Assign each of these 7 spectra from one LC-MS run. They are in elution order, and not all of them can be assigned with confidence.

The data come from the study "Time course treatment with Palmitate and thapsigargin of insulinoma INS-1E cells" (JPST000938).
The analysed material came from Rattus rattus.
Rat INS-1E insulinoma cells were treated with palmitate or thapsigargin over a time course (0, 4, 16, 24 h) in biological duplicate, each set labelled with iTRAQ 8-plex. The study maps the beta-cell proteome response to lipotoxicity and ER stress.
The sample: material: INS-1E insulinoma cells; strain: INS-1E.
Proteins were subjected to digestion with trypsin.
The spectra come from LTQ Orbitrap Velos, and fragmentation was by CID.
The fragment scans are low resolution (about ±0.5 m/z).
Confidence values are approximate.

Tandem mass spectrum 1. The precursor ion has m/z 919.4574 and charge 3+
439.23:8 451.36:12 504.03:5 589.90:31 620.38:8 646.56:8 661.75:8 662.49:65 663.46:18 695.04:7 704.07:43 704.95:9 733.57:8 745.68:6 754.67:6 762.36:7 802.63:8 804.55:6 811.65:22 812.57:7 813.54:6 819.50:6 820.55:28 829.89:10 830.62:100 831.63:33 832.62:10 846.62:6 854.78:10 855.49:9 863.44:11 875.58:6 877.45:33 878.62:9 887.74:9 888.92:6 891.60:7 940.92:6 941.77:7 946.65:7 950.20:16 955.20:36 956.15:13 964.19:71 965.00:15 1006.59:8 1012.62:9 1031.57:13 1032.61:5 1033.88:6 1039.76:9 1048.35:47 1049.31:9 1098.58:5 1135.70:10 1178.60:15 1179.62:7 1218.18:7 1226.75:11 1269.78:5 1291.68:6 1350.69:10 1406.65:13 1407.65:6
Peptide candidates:
* (itraq8)-TRAEDEGDLDTNSW(diox)PAPNK(itraq8) (good, 90%)
Elemental formula: C102[13C]14H182N32[15N]2O43; Backbone bonds with an ion: 13 of 18
Interpreted peaks:
b5++: 439.23
y1: 451.36
b6++: 504.03
b8++: 589.90
b9++: 646.56
y3: 662.49
y3 isotope: 663.46
b10-H2O++: 695.04
b10++: 704.07
b11++: 754.67
b4: 762.36
b12-H2O++: 802.63
b12++: 811.65
y5: 830.62
y5 isotope: 831.63
b13++: 854.78
b5: 877.45
b5 isotope: 878.62
b14-H2O++: 955.20
b14++: 964.19
b6: 1006.59
b15++: 1012.62
y6-NH3: 1031.57
y6-NH3 isotope: 1032.61
b16++ or y6: 1048.35
y7: 1135.70
b8: 1178.60
b8 isotope: 1179.62
b9: 1291.68
y9: 1350.69
b10: 1406.65
b10 isotope: 1407.65

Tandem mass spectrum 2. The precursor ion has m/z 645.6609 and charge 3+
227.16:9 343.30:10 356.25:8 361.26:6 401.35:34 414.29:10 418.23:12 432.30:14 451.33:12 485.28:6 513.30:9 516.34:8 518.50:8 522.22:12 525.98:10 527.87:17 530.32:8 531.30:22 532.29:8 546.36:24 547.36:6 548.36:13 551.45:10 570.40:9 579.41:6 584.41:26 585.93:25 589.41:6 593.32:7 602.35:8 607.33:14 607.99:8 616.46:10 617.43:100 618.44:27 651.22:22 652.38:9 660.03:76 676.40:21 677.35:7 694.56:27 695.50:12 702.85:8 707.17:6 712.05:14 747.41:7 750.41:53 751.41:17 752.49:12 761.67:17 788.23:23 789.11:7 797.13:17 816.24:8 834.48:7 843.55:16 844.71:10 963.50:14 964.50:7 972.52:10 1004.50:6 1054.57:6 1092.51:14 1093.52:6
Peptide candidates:
* (itraq8)-LGAAPEEES(-h2o)AYVAGER (good, 85%)
Elemental formula: C77[13C]7H131N22[15N]O29; Backbone bonds with an ion: 9 of 15
Interpreted peaks:
y3-H2O: 343.30
y3: 361.26
y4-H2O: 414.29
y4: 432.30
y5-H2O: 513.30
a3: 518.50
y5: 531.30
y5 isotope: 532.29
b3: 546.36
b3 isotope: 547.36
b8++: 551.45
b9++: 585.93
a4: 589.41
y11-H2O++: 602.35
b4: 617.43
b4 isotope: 618.44
y12++: 660.03
y6-H2O: 676.40
b11++: 702.85
y7-H2O: 747.41
y15-H2O++: 750.41
b13++: 788.23
y8: 834.48
b6: 843.55
b6 isotope: 844.71
y9: 963.50
y9 isotope: 964.50
b7: 972.52
y10: 1092.51
y10 isotope: 1093.52

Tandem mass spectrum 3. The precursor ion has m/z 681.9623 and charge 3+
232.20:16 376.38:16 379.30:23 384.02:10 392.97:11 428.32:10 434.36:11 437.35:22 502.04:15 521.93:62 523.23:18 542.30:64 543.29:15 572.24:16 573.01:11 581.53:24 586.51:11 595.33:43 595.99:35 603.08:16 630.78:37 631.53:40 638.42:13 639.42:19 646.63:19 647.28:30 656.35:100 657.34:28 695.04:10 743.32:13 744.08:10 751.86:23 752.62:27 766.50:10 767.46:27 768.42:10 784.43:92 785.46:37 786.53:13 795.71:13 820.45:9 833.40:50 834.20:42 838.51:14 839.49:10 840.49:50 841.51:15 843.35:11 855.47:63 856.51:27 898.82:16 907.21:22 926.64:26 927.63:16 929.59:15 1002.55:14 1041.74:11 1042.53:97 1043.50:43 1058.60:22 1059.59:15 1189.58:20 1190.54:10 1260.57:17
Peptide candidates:
* (itraq8)-AM(diox)DSDWFAQNYM(ox)GR (fair, 75%)
* (itraq8)-AMDSDW(diox)FAQNYM(ox)GR (speculative, 10%)
The site of the modification is ambiguous.
Interpreted peaks (first sequence):
y2: 232.20
b1: 376.38
y3: 379.30
y6++: 392.97
y7++: 428.32
y8++: 502.04
b6++: 521.93
y4: 542.30
y4 isotope: 543.29
b7-H2O++ or y9-NH3++: 586.51
b8++: 630.78
y5: 656.35
y5 isotope: 657.34
b9++: 695.04
b10++: 751.86
y6: 784.43
y6 isotope: 785.46
b11++: 833.40
b5-H2O or y7-NH3: 838.51
y7: 855.47
b12++: 907.21
b13-H2O++: 926.64
y8: 1002.55
b6: 1042.53
b6 isotope: 1043.50
b7: 1189.58
b7 isotope: 1190.54
b8: 1260.57

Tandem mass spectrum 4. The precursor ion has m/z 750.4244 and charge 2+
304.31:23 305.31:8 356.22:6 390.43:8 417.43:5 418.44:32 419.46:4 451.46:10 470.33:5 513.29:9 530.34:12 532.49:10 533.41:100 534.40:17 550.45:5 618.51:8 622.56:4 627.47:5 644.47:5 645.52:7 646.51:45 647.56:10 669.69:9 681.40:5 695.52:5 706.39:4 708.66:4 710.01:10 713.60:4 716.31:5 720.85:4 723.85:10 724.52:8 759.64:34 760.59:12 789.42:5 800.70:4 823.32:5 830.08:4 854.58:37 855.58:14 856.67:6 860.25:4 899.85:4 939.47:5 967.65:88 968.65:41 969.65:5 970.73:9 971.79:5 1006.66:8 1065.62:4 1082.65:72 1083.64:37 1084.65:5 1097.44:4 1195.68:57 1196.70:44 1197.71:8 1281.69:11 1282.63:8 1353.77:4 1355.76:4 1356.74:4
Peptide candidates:
* (itraq8)-IDIIPNPQ(deam)ER (firm, 98%)
Elemental formula: C59[13C]7H110N17[15N]O21; Backbone bonds with an ion: 7 of 9
Interpreted peaks:
y2: 304.31
a1: 390.43
b1: 418.44
b1 isotope: 419.46
y4-NH3: 513.29
y4: 530.34
b2: 533.41
b2 isotope: 534.40
a3: 618.51
y5-NH3: 627.47
y5: 644.47
b3: 646.51
b3 isotope: 647.56
y6-NH3: 724.52
b4: 759.64
b4 isotope: 760.59
y7: 854.58
y7 isotope: 855.58
b5: 856.67
y8: 967.65
y8 isotope: 968.65
b6: 970.73
b6 isotope: 971.79
y9-NH3: 1065.62
y9: 1082.65
y9 isotope: 1083.64

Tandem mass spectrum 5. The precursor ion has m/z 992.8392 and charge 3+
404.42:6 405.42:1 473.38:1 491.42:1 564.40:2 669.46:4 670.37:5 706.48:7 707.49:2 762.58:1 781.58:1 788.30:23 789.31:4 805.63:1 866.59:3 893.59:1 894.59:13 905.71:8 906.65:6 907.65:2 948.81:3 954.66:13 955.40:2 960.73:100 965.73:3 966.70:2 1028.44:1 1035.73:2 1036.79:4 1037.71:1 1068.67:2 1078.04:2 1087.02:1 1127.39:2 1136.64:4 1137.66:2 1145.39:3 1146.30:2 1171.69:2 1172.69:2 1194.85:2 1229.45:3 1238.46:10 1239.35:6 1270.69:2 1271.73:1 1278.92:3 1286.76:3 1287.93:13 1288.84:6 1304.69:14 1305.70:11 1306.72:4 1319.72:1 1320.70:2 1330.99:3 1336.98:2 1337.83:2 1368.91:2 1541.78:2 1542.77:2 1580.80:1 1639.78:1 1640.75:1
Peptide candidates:
* (itraq8)-VSVTVDYIRPAS(ph)PATETVPAFSER (firm, 98%)
Elemental formula: C122[13C]7H207N33[15N]O44P; Backbone bonds with an ion: 7 of 23
Interpreted peaks:
b1: 404.42
b1 isotope: 405.42
b9++: 669.46
y6: 706.48
y6 isotope: 707.49
b12-H3PO4++: 788.30
b6: 905.71
y17++: 954.66
b18-H2O++: 1127.39
y10: 1136.64
y10 isotope: 1137.66
y21-H3PO4++: 1145.39
y23-H3PO4++: 1238.46
y12-H2O: 1286.76
y12: 1304.69
y12 isotope: 1305.70
y15-H3PO4: 1541.78

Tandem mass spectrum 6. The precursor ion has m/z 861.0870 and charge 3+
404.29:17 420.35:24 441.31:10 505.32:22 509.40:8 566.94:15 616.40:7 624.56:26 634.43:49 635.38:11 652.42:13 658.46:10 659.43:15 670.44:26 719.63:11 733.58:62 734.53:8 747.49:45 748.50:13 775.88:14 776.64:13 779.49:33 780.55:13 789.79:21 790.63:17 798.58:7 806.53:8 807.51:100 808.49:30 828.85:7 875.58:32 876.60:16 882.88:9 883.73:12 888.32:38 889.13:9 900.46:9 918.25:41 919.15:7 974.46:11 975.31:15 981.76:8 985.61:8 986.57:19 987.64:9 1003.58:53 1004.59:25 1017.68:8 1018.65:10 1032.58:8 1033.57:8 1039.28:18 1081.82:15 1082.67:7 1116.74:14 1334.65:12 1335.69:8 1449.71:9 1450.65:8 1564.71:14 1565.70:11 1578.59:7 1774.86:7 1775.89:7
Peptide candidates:
* (itraq8)-DSYHPLDDW(diox)IQQIETTQR (good, 90%)
Elemental formula: C105[13C]7H169N30[15N]O39; Backbone bonds with an ion: 13 of 17
Interpreted peaks:
y3: 404.29
b1: 420.35
y4: 505.32
b6++: 509.40
b7++: 566.94
y5-H2O: 616.40
b8++: 624.56
y5: 634.43
y5 isotope: 635.38
b3-H2O: 652.42
b3: 670.44
b9++: 733.58
y6: 747.49
y6 isotope: 748.50
a4: 779.49
b10++: 789.79
b4: 807.51
b4 isotope: 808.49
y7: 875.58
y7 isotope: 876.60
y14++: 888.32
b12++: 918.25
b13++: 974.46
y8-H2O: 985.61
y8-NH3: 986.57
y8-NH3 isotope: 987.64
y8: 1003.58
y8 isotope: 1004.59
b6: 1017.68
b14++: 1039.28
y17++: 1081.82
y9: 1116.74
y10: 1334.65
y10 isotope: 1335.69
y11: 1449.71
y11 isotope: 1450.65
y12: 1564.71
y12 isotope: 1565.70
y14: 1774.86
y14 isotope: 1775.89

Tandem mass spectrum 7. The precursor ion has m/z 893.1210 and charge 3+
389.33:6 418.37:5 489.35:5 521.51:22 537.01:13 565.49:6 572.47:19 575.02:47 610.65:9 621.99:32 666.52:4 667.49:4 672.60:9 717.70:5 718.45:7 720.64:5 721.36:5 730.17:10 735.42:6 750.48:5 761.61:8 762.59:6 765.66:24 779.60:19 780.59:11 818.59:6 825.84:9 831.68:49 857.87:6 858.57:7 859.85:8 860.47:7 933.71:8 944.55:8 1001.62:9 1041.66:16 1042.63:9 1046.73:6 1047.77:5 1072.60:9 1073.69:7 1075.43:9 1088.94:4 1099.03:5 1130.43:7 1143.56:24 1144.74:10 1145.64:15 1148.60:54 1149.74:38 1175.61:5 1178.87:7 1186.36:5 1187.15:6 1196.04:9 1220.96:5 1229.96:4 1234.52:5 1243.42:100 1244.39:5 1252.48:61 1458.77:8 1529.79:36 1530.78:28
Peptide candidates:
* (itraq8)-ALYEGYAAVTDAP(ox)PEC(cam)FLTLR (speculative, 20%)
* (itraq8)-ALYEGYAAVTDAPP(ox)EC(cam)FLTLR (speculative, 20%)
The site of the modification is ambiguous.
Interpreted peaks (first sequence):
y3: 389.33
b2: 489.35
b7++: 537.01
b8++: 572.47
y9++: 575.02
y10++: 610.65
b9++: 621.99
b10++: 672.60
y12++: 718.45
b11++: 730.17
b12++: 765.66
b6: 1001.62
b7: 1072.60
b7 isotope: 1073.69
b8: 1143.56
b8 isotope: 1144.74
y9: 1148.60
y9 isotope: 1149.74
b19++: 1196.04
b20-H2O++: 1243.42
b20++: 1252.48
b11: 1458.77
b12: 1529.79
b12 isotope: 1530.78